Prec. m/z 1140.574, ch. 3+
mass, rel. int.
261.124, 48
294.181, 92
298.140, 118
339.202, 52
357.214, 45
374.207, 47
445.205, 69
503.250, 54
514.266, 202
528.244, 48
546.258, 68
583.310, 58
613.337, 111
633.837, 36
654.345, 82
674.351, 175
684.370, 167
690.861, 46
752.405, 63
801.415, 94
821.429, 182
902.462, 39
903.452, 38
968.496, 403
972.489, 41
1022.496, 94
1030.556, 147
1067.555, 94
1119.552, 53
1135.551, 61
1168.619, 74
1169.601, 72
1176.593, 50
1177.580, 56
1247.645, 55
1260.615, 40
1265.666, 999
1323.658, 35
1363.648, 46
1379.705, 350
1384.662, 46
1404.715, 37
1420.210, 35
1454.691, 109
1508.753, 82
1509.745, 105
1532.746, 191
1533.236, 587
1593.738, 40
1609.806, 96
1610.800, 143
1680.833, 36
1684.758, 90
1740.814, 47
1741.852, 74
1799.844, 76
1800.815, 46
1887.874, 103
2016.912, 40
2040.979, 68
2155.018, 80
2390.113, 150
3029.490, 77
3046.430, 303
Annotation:
y11: 1265.666
y8: 968.496
y12: 1379.705
y26-17: 3046.430
y4: 514.266
y7: 821.429
PEAFTK internal: 674.351
y6: 684.370
y20: 2390.113
b9: 1030.556
y14 isotope: 1610.800
PEA internal: 298.140
y5: 613.337
y13 isotope: 1509.745
y14: 1609.806
b7: 801.415
y9: 1067.555
y2: 294.181
y13: 1508.753
b6: 654.345
b18: 2155.018
y10: 1168.619
PEAF internal: 445.205
b17: 2040.979
PEAFT internal: 546.258
b5: 583.310
y11-18: 1247.645
PYLE internal: 503.250
b3-18: 339.202
PY internal: 261.124
y15: 1740.814
PYL internal: 374.207
b3: 357.214
b8: 902.462
Suggested sequence: DLKPEAFTKPYLEFMTENPTVFHAVGYFK
How sure: 0.99
Also possible: none found
Modifications: none; Intensity explained: 67%; Backbone bonds with an ion: 19 of 28; Protein match: Vacuolar aminopeptidase 1 (SMACR_04402, A0A8S8ZKZ4); Position in protein: 55-83; Precursor neutral mass: 3418.700 Da; Residues whose order the peaks leave open: D1-K3, P4-E5, P10-F14, G26-Y27, F28-K29

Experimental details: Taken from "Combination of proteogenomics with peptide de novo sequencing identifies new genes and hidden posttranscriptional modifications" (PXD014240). Derived from Sordaria macrospora. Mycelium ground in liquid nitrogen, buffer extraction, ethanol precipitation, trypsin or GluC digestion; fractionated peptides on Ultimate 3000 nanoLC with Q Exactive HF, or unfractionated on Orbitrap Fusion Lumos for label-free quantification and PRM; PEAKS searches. Sample conditions: strain: R19027 (wild type); genotype: wild type; genome: PRJNA391581; material: mycelium; time: 7 days; medium: BMM liquid medium; method: trypsin digestion, pH 8. Protease: trypsin.